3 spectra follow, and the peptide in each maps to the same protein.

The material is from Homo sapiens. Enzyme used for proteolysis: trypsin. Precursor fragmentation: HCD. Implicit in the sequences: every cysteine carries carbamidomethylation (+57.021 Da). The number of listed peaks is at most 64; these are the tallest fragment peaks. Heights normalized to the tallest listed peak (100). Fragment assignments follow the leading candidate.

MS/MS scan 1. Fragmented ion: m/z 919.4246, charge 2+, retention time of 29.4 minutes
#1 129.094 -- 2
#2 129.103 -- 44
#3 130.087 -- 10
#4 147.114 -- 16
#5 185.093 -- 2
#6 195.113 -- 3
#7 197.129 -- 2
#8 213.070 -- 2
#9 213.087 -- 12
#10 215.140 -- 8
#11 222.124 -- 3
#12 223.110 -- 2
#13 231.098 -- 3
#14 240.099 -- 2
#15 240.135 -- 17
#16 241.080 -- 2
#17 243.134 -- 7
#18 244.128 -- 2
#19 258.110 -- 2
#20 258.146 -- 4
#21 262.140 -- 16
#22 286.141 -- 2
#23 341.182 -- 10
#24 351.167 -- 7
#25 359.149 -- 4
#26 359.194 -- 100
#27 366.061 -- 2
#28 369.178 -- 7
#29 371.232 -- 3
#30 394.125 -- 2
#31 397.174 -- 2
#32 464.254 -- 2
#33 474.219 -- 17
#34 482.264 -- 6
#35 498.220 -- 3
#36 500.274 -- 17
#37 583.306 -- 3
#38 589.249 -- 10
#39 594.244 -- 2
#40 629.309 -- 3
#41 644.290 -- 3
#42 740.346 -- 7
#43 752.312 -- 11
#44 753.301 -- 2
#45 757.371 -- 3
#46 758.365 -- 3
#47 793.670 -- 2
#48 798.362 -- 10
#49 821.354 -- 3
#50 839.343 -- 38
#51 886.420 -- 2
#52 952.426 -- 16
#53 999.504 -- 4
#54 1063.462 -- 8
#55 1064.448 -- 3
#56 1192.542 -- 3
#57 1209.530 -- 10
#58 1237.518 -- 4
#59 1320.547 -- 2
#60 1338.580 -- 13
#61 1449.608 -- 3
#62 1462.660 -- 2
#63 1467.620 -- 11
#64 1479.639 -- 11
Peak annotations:
* 129.103 = y1-H2O
* 130.087 = y1-NH3
* 147.114 = y1
* 185.093 = internal-DP-CO
* 213.087 = internal-DP
* 215.140 = a2
* 240.099 = internal-EQ-H2O
* 240.135 = internal-EK-H2O
* 243.134 = b2
* 244.128 = y2-H2O
* 258.110 = internal-EQ
* 258.146 = internal-EK
* 262.140 = y2
* 341.182 = y3-H2O
* 359.194 = y3
* 371.232 = b3
* 394.125 = internal-YDD
* 474.219 = y4
* 482.264 = b4-H2O
* 500.274 = b4
* 589.249 = y5
* 629.309 = b5
* 740.346 = b6-H2O
* 752.312 = y6
* 758.365 = b6
* 798.362 = y13++
* 839.343 = y7
* 886.420 = b7
* 952.426 = y8
* 999.504 = b8
* 1063.462 = y9-NH3
* 1209.530 = y10
* 1320.547 = y11-H2O
* 1338.580 = y11
* 1449.608 = y12-H2O
* 1467.620 = y12
* 1479.639 = b12
Putative peptide: IEKEEEQLSYDDPDK (99%)

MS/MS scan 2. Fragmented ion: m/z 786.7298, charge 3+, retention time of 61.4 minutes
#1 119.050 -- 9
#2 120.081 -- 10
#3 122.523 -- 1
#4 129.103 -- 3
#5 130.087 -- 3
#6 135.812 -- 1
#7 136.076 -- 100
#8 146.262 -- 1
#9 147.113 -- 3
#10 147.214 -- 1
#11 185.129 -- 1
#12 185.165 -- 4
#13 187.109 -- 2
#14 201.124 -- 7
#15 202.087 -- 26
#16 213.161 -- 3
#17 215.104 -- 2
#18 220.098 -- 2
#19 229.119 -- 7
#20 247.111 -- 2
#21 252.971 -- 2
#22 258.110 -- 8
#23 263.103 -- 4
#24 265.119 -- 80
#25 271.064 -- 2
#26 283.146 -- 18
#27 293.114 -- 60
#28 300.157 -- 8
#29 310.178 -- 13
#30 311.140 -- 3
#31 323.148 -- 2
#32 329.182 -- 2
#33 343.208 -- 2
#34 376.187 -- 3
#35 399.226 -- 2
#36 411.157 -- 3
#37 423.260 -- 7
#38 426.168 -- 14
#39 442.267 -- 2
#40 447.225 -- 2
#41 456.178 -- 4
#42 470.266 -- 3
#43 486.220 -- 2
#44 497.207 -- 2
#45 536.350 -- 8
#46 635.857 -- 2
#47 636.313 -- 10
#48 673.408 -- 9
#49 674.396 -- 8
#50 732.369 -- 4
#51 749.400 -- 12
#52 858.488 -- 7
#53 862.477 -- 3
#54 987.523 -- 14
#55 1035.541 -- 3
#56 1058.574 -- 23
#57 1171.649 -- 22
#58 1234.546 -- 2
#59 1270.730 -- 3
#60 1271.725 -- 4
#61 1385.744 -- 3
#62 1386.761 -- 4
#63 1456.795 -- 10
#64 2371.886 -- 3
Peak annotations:
* 120.081 = immonium F
* 129.103 = y1-H2O
* 130.087 = y1-NH3
* 136.076 = immonium Y
* 147.113 = y1
* 185.129 = internal-LA
* 185.165 = internal-VL-CO
* 187.109 = internal-DV-CO
* 201.124 = internal-DL-CO
* 213.161 = internal-VL
* 215.104 = internal-DV
* 229.119 = internal-DL
* 258.110 = internal-AAD
* 263.103 = internal-FD
* 265.119 = a2
* 283.146 = internal-YF-CO
* 293.114 = b2
* 300.157 = internal-DLA
* 310.178 = y2
* 311.140 = internal-YF
* 323.148 = internal-NAH
* 376.187 = internal-FDL
* 399.226 = internal-ADVL
* 423.260 = y3
* 426.168 = internal-YFD
* 447.225 = internal-FDLA
* 456.178 = b3
* 536.350 = y4
* 635.857 = y11++
* 673.408 = y5
* 858.488 = y7
* 987.523 = y8
* 1058.574 = y9
* 1171.649 = y10
* 1270.730 = y11
* 1271.725 = y11 13C
* 1385.744 = y12
* 1456.795 = y13
Putative peptide: YEYFDLAADVLAENAHLIYK (99%)

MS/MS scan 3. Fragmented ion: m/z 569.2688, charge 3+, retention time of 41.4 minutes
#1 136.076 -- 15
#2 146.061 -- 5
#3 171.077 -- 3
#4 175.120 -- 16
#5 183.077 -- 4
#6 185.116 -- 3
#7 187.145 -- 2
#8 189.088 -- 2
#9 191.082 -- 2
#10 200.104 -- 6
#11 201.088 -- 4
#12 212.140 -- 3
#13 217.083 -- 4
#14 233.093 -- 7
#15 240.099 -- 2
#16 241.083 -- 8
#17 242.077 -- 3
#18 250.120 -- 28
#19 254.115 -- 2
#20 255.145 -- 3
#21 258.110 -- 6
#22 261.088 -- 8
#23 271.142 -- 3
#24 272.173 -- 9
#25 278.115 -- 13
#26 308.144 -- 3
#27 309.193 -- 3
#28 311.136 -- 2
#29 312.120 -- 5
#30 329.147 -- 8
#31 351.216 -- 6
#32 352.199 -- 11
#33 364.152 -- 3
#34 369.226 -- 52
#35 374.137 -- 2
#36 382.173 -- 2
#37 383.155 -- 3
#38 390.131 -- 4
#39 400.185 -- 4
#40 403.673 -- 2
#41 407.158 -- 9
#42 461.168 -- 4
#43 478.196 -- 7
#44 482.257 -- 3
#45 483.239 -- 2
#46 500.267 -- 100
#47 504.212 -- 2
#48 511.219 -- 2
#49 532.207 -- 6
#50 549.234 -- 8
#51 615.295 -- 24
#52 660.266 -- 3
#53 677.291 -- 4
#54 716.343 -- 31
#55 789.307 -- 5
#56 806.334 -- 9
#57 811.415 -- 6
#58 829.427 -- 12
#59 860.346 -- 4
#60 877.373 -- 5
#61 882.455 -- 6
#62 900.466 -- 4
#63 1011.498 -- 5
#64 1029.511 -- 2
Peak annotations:
* 136.076 = immonium Y
* 175.120 = y1
* 183.077 = internal-EA-H2O
* 185.116 = y3++
* 189.088 = internal-TD-CO
* 200.104 = internal-AQ
* 201.088 = internal-EA
* 217.083 = internal-TD
* 240.099 = internal-QE-H2O
* 250.120 = a2
* 255.145 = y2-NH3
* 258.110 = internal-QE
* 261.088 = b2-NH3
* 271.142 = internal-AAQ
* 272.173 = y2
* 278.115 = b2
* 311.136 = internal-AQE-H2O
* 329.147 = internal-AQE
* 351.216 = y3-H2O
* 352.199 = y3-NH3
* 364.152 = internal-YEA
* 369.226 = y3
* 390.131 = b3-NH3
* 400.185 = internal-EAAQ
* 407.158 = b3
* 461.168 = b4-NH3
* 478.196 = b4
* 482.257 = y4-H2O
* 483.239 = y4-NH3
* 500.267 = y4
* 532.207 = b5-NH3
* 549.234 = b5
* 615.295 = y5
* 660.266 = b6-NH3
* 677.291 = b6
* 716.343 = y6
* 789.307 = b7-NH3
* 806.334 = b7
* 811.415 = y7-H2O
* 829.427 = y7
* 860.346 = b8-NH3
* 877.373 = b8
* 882.455 = y8-H2O
* 900.466 = y8
* 1011.498 = y9-H2O
* 1029.511 = y9
Putative peptide: NYEAAQEALTDMPPR (99%)

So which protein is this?
Intraflagellar transport protein 70B (IFT70B, Q8N4P2).

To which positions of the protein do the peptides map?
NYEAAQEALTDMPPR (266-280), YEYFDLAADVLAENAHLIYK (333-352), IEKEEEQLSYDDPDK (524-538).

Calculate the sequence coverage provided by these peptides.
They cover 8% of the protein, 50 of its 665 residues.